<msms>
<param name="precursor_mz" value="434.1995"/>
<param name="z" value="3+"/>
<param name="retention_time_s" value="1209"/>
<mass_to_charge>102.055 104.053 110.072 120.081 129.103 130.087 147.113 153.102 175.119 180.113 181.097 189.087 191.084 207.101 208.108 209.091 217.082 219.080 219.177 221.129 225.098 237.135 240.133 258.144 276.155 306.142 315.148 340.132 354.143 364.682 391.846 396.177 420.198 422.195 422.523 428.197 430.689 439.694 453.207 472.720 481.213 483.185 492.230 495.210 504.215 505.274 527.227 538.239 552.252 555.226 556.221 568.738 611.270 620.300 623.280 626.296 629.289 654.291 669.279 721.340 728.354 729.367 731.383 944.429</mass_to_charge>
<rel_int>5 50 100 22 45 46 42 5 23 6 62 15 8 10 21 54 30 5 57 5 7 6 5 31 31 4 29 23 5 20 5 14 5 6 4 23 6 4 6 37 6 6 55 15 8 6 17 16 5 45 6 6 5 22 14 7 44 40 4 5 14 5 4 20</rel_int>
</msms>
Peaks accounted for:
147.11 → y1+ +K
276.16 → y2+ +E
492.23 → y4+ +SE
629.29 → y5+ +H
315.15 → y5++
728.35 → y6+ +V
364.68 → y6++
944.43 → y8+ +SE
472.72 → y8++
538.24 → y9++ +M
129.10 → y1-H2O+
130.09 → y1-NH3+
258.14 → y2-H2O+
306.14 → y5-H2O++
420.20 → y7-H2O++
208.11 → b2-H2O+
209.09 → b2-NH3+
340.13 → b3-NH3+
555.23 → b5-H2O+
654.29 → b6-H2O+
396.18 → b7-H2O++
439.69 → b8-H2O++
504.22 → b9-H2O++
568.74 → b10-H2O++
428.20 → precursor-H2O+++
189.09 → internal-SE-CO
191.08 → internal-MS-CO
217.08 → internal-SE
219.08 → internal-MS
225.10 → internal-HS
237.14 → internal-VH
354.14 → internal-HSE
453.21 → internal-SEVH
483.19 → internal-HSEE
102.06 → imm(E)
104.05 → imm(M)
110.07 → imm(H)
Candidate sequences:
1. QPMSEVHSEEK: 0.99
PTMs: none; Elemental formula: C53H85N15O21S; Calculated mass: 1299.5765 Da; Bond coverage: 7 of 10; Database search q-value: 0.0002; Source protein: Z band alternatively spliced PDZ-motif protein 67, isoform G (Zasp67, Q9VT49); Residues the ladder does not order: Q1-P2, S4-E5, S8-E9

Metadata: The sample under study is from Drosophila melanogaster. Sample details: material: flight muscle. Peptides were generated by digestion with trypsin. The measurements used Q Exactive HF as the mass spectrometer and HCD for fragmentation.